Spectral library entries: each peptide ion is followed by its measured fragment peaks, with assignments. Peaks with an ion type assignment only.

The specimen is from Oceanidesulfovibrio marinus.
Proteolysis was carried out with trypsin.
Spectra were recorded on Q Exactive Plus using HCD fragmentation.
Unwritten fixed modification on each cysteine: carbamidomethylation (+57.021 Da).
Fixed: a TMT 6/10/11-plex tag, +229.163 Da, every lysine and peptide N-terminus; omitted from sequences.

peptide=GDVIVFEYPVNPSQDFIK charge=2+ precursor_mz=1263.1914
[230.17] 31 <cleaved tag>
[287.19] 4 <b1>
[311.17] 5 <int(PVN)>
[376.28] 78 <y1>
[402.22] 62 <b2>
[428.18] 4 <int(PSQD)>
[473.29] 8 <a3>
[489.36] 17 <y2>
[501.29] 48 <b3>
[586.38] 11 <a4>
[614.37] 92 <b4>
[636.43] 61 <y3>
[685.44] 9 <a5>
[713.44] 100 <b5>
[751.46] 17 <y4>
[768.92] 3 <y11^2>
[832.51] 4 <a6>
[860.51] 41 <b6>
[879.51] 6 <y5>
[961.55] 7 <a7>
[966.54] 3 <y6>
[989.55] 86 <b7>
[1063.60] 59 <y7>
[1124.62] 12 <a8>
[1152.61] 74 <b8>
[1177.64] 24 <y8>
[1254.18] 7 <precursor-18^2>
[1254.68] 18 <precursor-17^2>
[1348.73] 13 <b10>
[1356.75] 3 <y10-17>
[1373.76] 76 <y10>
[1462.78] 18 <b11>
[1536.82] 27 <y11>
[1665.87] 9 <y12>
[1812.93] 17 <y13>
[1889.95] 5 <b15>
[1912.00] 10 <y14>
[2025.08] 3 <y15>
[2026.08] 4 <y15 13C>
[2150.10] 3 <b17>
Probability: 99%

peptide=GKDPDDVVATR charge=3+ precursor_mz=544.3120
[158.09] 3 <y1-17>
[175.12] 16 <y1>
[230.17] 15 <cleaved tag>
[259.14] 2 <y2-17>
[380.24] 100 <b3^2>
[486.28] 11 <b5^2>
[538.31] 3 <precursor-18^3>
[593.33] 6 <b7^2>
[642.86] 6 <b8^2>
[660.37] 6 <y6>
[678.38] 4 <b9^2>
[872.45] 24 <y8>
Probability: 98%

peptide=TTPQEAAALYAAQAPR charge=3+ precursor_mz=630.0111
[102.06] 22 <imm. E>
[136.08] 41 <imm. Y>
[175.12] 16 <y1>
[230.17] 97 <cleaved tag>
[255.15] 28 <y2-17>
[272.17] 35 <y2>
[343.21] 25 <y3>
[355.16] 11 <int(PQE)>
[432.27] 51 <b2>
[471.27] 16 <y4>
[501.32] 14 <a3>
[529.32] 47 <b3>
[542.30] 52 <y5>
[613.34] 79 <y6>
[657.38] 42 <b4>
[776.40] 100 <y7>
[786.42] 24 <b5>
[857.46] 16 <b6>
[889.49] 38 <y8>
[928.49] 18 <b7>
[960.53] 24 <y9>
[999.53] 41 <b8>
Probability: 99%

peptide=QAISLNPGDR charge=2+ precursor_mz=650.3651
[112.09] 6 <imm. R-17>
[157.11] 4 <y1-18>
[158.09] 6 <y1-17>
[175.12] 100 <y1>
[230.17] 57 <cleaved tag>
[270.11] 4 <int(PGD)>
[330.23] 11 <a1>
[358.23] 36 <b1>
[401.27] 4 <a2>
[427.19] 28 <y4-17>
[429.26] 22 <b2>
[444.22] 18 <y4>
[541.23] 6 <y5-17>
[542.35] 19 <b3>
[629.39] 12 <b4>
[641.36] 15 <precursor-18^2>
[671.34] 3 <y6>
[724.46] 4 <b5-18>
[742.47] 12 <b5>
[758.38] 16 <y7>
[856.51] 32 <b6>
[871.46] 9 <y8>
[942.50] 24 <y9>
[1125.61] 16 <b9>
Probability: 99%